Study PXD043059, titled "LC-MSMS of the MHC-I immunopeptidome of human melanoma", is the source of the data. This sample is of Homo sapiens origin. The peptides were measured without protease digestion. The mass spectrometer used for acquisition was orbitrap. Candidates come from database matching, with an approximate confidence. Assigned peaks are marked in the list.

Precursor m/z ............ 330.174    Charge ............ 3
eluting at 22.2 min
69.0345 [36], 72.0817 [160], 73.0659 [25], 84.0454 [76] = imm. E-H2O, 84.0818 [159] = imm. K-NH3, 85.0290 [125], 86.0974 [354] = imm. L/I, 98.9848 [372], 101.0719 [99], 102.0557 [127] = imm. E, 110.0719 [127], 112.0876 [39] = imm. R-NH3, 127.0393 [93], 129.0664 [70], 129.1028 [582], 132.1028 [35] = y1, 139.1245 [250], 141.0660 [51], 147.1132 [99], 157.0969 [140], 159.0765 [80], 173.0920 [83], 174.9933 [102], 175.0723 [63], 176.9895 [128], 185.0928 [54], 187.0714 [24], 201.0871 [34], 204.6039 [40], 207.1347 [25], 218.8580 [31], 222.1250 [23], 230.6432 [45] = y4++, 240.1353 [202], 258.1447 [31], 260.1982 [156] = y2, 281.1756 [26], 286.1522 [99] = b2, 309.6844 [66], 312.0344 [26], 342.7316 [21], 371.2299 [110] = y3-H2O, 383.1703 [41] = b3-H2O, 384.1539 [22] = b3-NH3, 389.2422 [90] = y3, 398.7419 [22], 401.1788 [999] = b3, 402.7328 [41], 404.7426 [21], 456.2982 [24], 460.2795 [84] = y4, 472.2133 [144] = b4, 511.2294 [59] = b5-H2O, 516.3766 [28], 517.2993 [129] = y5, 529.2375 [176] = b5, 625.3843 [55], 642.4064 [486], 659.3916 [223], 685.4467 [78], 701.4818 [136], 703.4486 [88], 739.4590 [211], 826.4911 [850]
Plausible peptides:
  REDAGAEKI (very strong)
Chemical formula: C40H69N13O16 | Theoretical neutral mass: 987.4985 Da | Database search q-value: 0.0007 | Protein: Protein unc-45 homolog A (UNC45A, Q9H3U1)